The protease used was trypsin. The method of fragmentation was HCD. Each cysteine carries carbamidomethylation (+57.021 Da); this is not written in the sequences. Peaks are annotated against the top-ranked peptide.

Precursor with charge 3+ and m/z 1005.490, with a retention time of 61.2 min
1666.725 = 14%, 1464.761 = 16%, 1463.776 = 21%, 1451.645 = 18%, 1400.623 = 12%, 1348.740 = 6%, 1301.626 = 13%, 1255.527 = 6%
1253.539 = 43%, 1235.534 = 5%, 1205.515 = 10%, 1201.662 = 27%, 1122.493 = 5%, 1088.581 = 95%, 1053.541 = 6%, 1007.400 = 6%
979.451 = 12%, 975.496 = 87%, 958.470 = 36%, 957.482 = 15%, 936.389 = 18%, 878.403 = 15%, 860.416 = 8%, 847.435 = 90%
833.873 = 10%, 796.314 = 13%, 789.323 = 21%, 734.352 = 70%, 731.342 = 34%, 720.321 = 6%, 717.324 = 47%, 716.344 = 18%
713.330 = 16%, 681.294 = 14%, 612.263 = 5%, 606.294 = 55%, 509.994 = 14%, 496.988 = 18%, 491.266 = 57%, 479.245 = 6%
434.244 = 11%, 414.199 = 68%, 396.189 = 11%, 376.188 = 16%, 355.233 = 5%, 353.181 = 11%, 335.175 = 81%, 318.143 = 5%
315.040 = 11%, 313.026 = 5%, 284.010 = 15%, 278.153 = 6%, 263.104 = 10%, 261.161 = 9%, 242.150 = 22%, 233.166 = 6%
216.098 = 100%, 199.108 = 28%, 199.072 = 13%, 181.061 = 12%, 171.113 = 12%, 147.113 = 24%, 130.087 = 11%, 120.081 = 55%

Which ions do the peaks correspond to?
147.113,y1 +K
278.153,y2 +M
335.175,y3 +G
434.244,y4 +V
491.266,y5 +G
606.294,y6 +D
734.352,y7 +Q
847.435,y8 +I
975.496,y9 +Q
1088.581,y10 +L
1201.662,y11 +L
1348.740,y12 +F
216.098,b2 +SQ
414.199,b4 +PT
731.342,b7 +PGY
878.403,b8 +F
979.451,b9 +T
1666.725,b15
130.087,y1-NH3
716.344,y7-H2O
717.324,y7-NH3
957.482,y9-H2O
958.470,y9-NH3
479.245,y9-H2O(2+)
199.072,b2-NH3
396.189,b4-H2O
713.330,b7-H2O
171.113,internal-PT-CO
199.108,internal-PT
233.166,internal-FL-CO
242.150,internal-LQ
261.161,internal-FL
263.104,internal-DF
318.143,internal-PGY
353.181,internal-PTPG
355.233,internal-LLQ
376.188,internal-LDF
681.294,internal-PGYFTD
120.081,F immonium

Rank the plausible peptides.
1. SQPTPGYFTDDQTLDFLLQIQDGVGMK (prob. 99%)

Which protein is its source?
Protein FAM234B (FAM234B, A2RU67), residues 429 to 455.

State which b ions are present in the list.
b2, b4, b7, b8, b9 and b15.

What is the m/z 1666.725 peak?
m/z 1666.725 represents b15, namely the first 15 residues (SQPTPGYFTDDQTLD), charge 1+.

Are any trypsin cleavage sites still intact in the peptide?
No site was missed.